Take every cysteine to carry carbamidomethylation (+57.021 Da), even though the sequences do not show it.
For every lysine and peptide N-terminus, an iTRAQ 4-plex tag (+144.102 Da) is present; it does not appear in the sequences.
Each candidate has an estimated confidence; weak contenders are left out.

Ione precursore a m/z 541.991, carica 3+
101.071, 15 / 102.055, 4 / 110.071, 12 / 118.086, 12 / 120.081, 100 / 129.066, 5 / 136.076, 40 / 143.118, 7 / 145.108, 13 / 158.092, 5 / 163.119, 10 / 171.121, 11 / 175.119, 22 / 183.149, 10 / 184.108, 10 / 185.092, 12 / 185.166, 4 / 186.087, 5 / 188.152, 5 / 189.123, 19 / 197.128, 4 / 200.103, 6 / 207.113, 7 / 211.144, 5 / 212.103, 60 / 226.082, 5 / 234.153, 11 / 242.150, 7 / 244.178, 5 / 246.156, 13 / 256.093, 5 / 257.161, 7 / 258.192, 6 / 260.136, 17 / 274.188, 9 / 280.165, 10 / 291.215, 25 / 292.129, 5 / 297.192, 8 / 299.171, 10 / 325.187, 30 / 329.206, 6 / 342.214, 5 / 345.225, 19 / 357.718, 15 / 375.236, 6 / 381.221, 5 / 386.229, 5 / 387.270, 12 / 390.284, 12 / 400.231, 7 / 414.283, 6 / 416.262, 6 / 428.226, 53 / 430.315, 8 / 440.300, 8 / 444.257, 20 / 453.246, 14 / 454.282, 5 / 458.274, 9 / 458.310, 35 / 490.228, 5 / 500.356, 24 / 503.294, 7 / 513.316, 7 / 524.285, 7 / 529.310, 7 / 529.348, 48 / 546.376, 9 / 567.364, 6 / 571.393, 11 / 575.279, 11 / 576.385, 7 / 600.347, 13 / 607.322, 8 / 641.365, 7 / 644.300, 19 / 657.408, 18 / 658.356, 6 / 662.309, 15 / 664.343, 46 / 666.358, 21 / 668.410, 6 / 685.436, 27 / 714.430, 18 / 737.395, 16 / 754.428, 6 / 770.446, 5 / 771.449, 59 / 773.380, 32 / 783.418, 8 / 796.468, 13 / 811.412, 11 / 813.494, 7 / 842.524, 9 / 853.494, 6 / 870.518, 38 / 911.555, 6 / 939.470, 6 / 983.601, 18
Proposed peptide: VTIAQGGVLPNIQAV (0.99)
Modified residues: only the fixed ones
Bond coverage: 11 of 14
Measured neutral mass: 1622.951 Da
Specificity: one end was not made by the enzyme
Stretches of unproven order: P10-Q13
Marked peaks:
mz,ion
101.071,Imm-Q
118.086,y1
145.108,tag ion
189.123,y2
244.178,b1
299.171,y3-H2O
325.187,int. LPN
345.225,b2
430.315,a3
440.300,b3-H2O
453.246,int. PNIQ
458.310,b3
524.285,int. PNIQA
529.348,b4
641.365,y6
657.408,b5
714.430,b6
754.428,b7-NH3
771.449,b7
842.524,a8
853.494,b8-NH3
870.518,b8
983.601,b9

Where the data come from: This one is from Mus musculus. Recorded for this sample: material: sperm; itraq mix: Cmtm4 knockout and wild type. Cleavage enzyme: trypsin. Instrument | Q Exactive.